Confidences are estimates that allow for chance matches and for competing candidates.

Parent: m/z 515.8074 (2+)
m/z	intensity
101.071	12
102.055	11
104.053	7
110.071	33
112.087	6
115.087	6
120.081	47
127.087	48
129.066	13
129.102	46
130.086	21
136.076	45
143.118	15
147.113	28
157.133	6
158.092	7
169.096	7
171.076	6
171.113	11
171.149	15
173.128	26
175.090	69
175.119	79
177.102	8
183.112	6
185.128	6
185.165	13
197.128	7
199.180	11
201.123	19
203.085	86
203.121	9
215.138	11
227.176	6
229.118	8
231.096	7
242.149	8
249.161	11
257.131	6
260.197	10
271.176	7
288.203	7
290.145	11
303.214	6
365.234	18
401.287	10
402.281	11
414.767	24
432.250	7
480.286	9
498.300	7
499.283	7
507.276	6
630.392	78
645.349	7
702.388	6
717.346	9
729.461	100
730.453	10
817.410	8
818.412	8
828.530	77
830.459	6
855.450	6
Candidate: AMVVDLVKR (99%)
Mods: none
Chemical formula: C45H83N13O12S
Mass error: -0.2 ppm
Bonds covered: 7 of 8
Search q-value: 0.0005
Protein: Phospholipid-transporting ATPase IC (Atp8b1, Q148W0)
Protein positions: 874-882
Observed mass: 1029.600 Da
Fragment ions:
101.071	12	none
102.055	11	none
104.053	7	immonium M
110.071	33	none
112.087	6	immonium R-NH3
115.087	6	none
120.081	47	none
127.087	48	none
129.066	13	none
129.102	46	none
130.086	21	none
136.076	45	none
143.118	15	none
147.113	28	none
157.133	6	none
158.092	7	y(1)-NH3
169.096	7	none
171.076	6	none
171.113	11	none
171.149	15	none
173.128	26	none
175.090	69	a(2)
175.119	79	y(1)
177.102	8	none
183.112	6	none
185.128	6	none
185.165	13	none
197.128	7	none
199.180	11	none
201.123	19	int(DL-CO)
203.085	86	b(2)
203.121	9	none
215.138	11	none
227.176	6	none
229.118	8	int(DL)
231.096	7	none
242.149	8	none
249.161	11	none
257.131	6	none
260.197	10	none
271.176	7	none
288.203	7	none
290.145	11	none
303.214	6	y(2)
365.234	18	y(6)++
401.287	10	none
402.281	11	y(3)
414.767	24	y(7)++
432.250	7	none
480.286	9	y(8)++
498.300	7	none
499.283	7	none
507.276	6	none
630.392	78	y(5)
645.349	7	none
702.388	6	none
717.346	9	none
729.461	100	y(6)
730.453	10	none
817.410	8	none
818.412	8	none
828.530	77	y(7)
830.459	6	none
855.450	6	none

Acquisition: Sample origin: Mus musculus. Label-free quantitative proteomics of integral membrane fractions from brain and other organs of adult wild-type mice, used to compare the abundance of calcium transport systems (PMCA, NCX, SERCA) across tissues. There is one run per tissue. Sample conditions: genotype: wild type; material: intestine; extract: integral membrane fraction (carbonate-extracted); time: adult. For digestion, trypsin was used.